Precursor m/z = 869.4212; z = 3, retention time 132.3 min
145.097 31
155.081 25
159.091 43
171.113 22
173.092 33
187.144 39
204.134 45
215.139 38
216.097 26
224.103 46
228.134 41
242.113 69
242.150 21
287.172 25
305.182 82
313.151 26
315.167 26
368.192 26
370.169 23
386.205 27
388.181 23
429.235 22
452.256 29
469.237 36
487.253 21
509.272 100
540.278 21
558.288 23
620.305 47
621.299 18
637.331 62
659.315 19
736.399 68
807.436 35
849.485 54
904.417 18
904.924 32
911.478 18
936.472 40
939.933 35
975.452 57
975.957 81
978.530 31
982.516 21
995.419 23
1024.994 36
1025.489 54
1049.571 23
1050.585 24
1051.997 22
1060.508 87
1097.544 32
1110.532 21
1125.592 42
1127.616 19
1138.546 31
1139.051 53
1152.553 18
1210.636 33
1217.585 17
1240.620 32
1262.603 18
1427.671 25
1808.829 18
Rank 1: ATSAGVAVAASNGTWDFELVQGFTGK with a sodium ion in place of a proton (+21.982 Da); the site is not settled
Confidence: probable
Next best: none found
Species: Bdellovibrio bacteriovorus
Fragment annotation:
145.097 31 a2
155.081 25 b2-H2O
159.091 43 imm W
171.113 22 VA internal
173.092 33 b2
187.144 39 unknown
204.134 45 y2
215.139 38 unknown
216.097 26 SAG internal
224.103 46 unknown
228.134 41 VQ internal
242.113 69 b3-H2O
242.150 21 AVA internal
287.172 25 y3-H2O
305.182 82 y3
313.151 26 b4-H2O
315.167 26 SAGV internal
368.192 26 unknown
370.169 23 b5-H2O
386.205 27 unknown
388.181 23 b5
429.235 22 unknown
452.256 29 y4
469.237 36 b6-H2O
487.253 21 b6
509.272 100 y5
540.278 21 b7-H2O
558.288 23 b7
620.305 47 y6-NH3
621.299 18 unknown
637.331 62 y6
659.315 19 unknown
736.399 68 y7
807.436 35 unknown
849.485 54 y8
904.417 18 y16^2+
904.924 32 y16^2+ isotope
911.478 18 unknown
936.472 40 unknown
939.933 35 y17^2+
975.452 57 y18^2+
975.957 81 y18^2+ isotope
978.530 31 y9
982.516 21 unknown
995.419 23 unknown
1024.994 36 y19^2+
1025.489 54 y19^2+ isotope
1049.571 23 unknown
1050.585 24 unknown
1051.997 22 y20-NH3^2+
1060.508 87 y20^2+
1097.544 32 unknown
1110.532 21 unknown
1125.592 42 y10
1127.616 19 unknown
1138.546 31 y22^2+
1139.051 53 y22^2+ isotope
1152.553 18 unknown
1210.636 33 unknown
1217.585 17 y24^2+
1240.620 32 unknown
1262.603 18 y11
1427.671 25 unknown
1808.829 18 unknown

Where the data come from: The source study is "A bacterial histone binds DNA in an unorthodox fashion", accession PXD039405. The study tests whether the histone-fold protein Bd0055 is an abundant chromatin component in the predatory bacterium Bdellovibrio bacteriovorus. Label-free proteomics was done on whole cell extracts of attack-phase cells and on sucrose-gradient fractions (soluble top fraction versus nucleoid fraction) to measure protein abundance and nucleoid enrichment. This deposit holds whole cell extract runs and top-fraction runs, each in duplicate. Sample conditions: organism: Bdellovibrio bacteriovorus; material: cells; extract: whole cell extract; method: Q Exactive, HCD, 120 min gradient. Digestion enzyme: trypsin. Fragmentation type: HCD.